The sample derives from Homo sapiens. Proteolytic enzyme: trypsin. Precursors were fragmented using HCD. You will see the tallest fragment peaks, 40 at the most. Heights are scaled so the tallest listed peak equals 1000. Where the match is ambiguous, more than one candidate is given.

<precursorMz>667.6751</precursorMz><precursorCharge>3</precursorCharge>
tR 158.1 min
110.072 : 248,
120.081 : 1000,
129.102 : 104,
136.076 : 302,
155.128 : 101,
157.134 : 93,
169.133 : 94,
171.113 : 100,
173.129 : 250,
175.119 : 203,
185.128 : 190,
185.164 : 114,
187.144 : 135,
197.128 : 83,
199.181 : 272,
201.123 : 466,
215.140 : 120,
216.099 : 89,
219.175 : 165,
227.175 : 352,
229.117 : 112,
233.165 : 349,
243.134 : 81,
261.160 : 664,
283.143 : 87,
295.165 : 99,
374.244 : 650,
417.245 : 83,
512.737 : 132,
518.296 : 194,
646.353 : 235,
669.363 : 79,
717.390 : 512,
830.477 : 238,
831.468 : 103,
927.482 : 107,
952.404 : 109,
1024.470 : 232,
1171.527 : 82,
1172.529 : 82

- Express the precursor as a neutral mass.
  Result 2000.003 Da; calc: (m/z − 1.00728) × 3.

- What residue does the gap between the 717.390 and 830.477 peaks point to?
  It works out to 113.087, which fits leucine or isoleucine (L/I) (residue mass 113.084).

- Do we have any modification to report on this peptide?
  Yes. Reportable: deamidation on Q16.

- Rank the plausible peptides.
  DLSSHQLNEFLAQTLQ[Deamidated]R 99%

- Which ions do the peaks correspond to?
  120.081 -> imm F, 261.160 -> int(FL), 717.390 -> y6, 201.123 -> a2, 233.165 -> int(FL-CO), 110.072 -> imm H, 830.477 -> y7, 646.353 -> y5, 1024.470 -> b9, 175.119 -> y1, 518.296 -> y4, 185.128 -> int(LA), 187.144 -> int(TL-CO), 512.737 -> b9(2+), 215.140 -> int(TL), 229.117 -> b2, 157.134 -> int(LA-CO), 197.128 -> int(TL-H2O), 417.245 -> y3, 1172.529 -> b10 iso1, 1171.527 -> b10, 243.134 -> int(LQ[Deamidated])